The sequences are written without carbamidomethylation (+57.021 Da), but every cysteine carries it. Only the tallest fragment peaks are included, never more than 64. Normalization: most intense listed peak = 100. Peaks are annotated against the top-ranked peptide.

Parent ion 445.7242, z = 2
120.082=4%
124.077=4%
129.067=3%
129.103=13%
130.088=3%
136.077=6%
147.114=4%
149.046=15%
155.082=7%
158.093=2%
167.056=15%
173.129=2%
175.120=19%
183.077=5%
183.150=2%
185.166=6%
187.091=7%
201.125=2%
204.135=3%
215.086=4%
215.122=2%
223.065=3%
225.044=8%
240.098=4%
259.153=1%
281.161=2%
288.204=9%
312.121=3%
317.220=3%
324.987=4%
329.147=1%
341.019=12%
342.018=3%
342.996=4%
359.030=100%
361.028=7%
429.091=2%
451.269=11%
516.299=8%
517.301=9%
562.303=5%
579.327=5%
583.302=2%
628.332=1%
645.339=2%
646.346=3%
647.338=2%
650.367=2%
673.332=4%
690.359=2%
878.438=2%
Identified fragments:
m/z 175.12: y1 +R
m/z 288.20: y2 +L
m/z 451.27: y3 +Y
m/z 579.33: y4 +Q
m/z 183.08: b2 +(pyro)-QA
m/z 312.12: b3 +E
m/z 158.09: y1-NH3
m/z 562.30: y4-NH3
m/z 690.36: y5-H2O
m/z 155.08: a2
m/z 329.15: internal-AEQ
m/z 136.08: imm(Y)
Best candidate: (pyro)-QAEQYLR
ID confidence: confident, 99%
Molecular formula: C39H59N11O13 | Calculated monoisotopic mass: 889.4294 Da | Intensity explained: 22% | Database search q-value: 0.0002 | Precursor neutral mass: 889.434 Da

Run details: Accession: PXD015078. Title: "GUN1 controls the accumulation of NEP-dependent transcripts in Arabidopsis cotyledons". The analysed material came from Arabidopsis thaliana. Digestion was done with trypsin. MS used: Q Exactive.